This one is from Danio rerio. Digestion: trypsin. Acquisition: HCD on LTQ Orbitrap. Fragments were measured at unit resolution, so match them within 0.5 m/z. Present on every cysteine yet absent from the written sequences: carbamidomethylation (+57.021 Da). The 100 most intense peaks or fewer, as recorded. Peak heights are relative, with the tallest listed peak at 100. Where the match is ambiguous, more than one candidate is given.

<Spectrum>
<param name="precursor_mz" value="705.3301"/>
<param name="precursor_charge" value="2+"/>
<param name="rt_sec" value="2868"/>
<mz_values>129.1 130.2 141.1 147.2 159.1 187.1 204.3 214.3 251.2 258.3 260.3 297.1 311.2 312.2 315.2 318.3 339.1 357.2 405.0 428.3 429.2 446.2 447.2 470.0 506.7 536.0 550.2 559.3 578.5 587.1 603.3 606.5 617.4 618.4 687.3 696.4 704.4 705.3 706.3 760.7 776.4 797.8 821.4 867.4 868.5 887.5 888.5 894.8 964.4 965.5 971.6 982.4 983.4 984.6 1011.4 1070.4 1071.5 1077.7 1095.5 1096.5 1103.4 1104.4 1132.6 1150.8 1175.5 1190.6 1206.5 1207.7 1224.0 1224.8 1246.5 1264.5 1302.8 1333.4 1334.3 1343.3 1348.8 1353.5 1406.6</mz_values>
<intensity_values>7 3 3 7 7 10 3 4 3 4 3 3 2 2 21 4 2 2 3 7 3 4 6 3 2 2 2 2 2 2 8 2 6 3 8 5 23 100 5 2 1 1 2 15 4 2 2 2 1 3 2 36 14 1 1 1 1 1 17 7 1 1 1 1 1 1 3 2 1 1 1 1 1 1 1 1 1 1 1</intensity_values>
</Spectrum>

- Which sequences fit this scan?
  #1 GEQIDYSGLEGNK	99%

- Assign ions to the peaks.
  982.4 = y9; 315.2 = b3; 1095.5 = y10; 867.4 = y8; 983.4 = y9 isotope; 187.1 = b2; 603.3 = y11-H2O 2+; 687.3 = y7-NH3; 159.1 = a2; 1096.5 = y10 isotope; 129.1 = y1-H2O; 428.3 = b4; 147.2 = y1; 447.2 = y4; 617.4 = y6; 696.4 = precursor-H2O 2+; 318.3 = y3; 868.5 = y8 isotope; 618.4 = y6 isotope; 297.1 = b3-H2O; 965.5 = y9-NH3; 964.4 = y9-H2O; 1077.7 = y10-H2O; 776.4 = b7-NH3; 1132.6 = b11-NH3; 1246.5 = b12-NH3

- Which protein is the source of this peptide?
  Inositol monophosphatase 3 (bpnt2, Q2YDR3), residues 303 to 315.

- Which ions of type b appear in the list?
  b2, b3 and b4.